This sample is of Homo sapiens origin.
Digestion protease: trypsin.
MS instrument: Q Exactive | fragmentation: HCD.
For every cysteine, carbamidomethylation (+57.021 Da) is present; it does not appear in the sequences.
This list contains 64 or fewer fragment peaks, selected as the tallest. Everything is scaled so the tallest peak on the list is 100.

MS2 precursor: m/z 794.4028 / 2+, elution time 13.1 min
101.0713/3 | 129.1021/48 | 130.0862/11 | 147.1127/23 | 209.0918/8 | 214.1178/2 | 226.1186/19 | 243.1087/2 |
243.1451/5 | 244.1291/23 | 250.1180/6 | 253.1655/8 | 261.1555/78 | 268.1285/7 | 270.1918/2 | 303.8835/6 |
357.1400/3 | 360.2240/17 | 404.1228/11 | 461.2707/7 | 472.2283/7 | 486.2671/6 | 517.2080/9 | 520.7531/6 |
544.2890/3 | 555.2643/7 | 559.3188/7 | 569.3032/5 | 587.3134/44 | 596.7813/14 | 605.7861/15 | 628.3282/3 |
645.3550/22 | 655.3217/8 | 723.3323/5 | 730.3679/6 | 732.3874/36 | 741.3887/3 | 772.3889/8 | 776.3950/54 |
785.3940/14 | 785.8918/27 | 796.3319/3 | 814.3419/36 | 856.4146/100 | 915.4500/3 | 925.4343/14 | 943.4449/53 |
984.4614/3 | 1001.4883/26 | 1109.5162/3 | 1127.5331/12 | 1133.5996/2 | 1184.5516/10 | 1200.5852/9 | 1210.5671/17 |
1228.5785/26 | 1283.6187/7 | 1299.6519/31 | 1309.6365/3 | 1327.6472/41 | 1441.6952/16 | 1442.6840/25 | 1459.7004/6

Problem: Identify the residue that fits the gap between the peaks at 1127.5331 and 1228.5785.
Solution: Difference 101.0454, in line with threonine (T) (residue mass 101.0477).

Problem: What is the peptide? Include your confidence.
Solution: LRESTPGDSPSTVNK (confident)

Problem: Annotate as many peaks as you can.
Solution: 129.1021 is y1-H2O; 130.0862 is y1-NH3; 147.1127 is y1; 214.1178 is int(VN); 243.1451 is y2-H2O; 244.1291 is y2-NH3; 253.1655 is b2-NH3; 261.1555 is y2; 270.1918 is b2; 357.1400 is int(PGDS); 360.2240 is y3; 461.2707 is y4; 472.2283 is b9^2; 486.2671 is b4; 520.7531 is b10^2; 555.2643 is b11-H2O^2; 559.3188 is a5; 569.3032 is b5-H2O; 587.3134 is b5; 605.7861 is b12-H2O^2; 628.3282 is y6-NH3; 645.3550 is y6; 655.3217 is b13-H2O^2; 732.3874 is y7; 741.3887 is b7; 785.3940 is prec-H2O^2; 785.8918 is prec-NH3^2; 856.4146 is b8; 915.4500 is a9; 925.4343 is b9-H2O; 943.4449 is b9; 984.4614 is y10-NH3; 1001.4883 is y10; 1109.5162 is b11-H2O; 1127.5331 is b11; 1200.5852 is a12; 1210.5671 is b12-H2O; 1228.5785 is b12; 1299.6519 is a13; 1309.6365 is b13-H2O; 1327.6472 is b13; 1441.6952 is b14

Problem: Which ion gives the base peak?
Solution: m/z 856.4146 corresponds to b8, i.e. the first 8 residues (LRESTPGD), charge 1+.

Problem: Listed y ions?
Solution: y1, y2, y3, y4, y6, y7 and y10.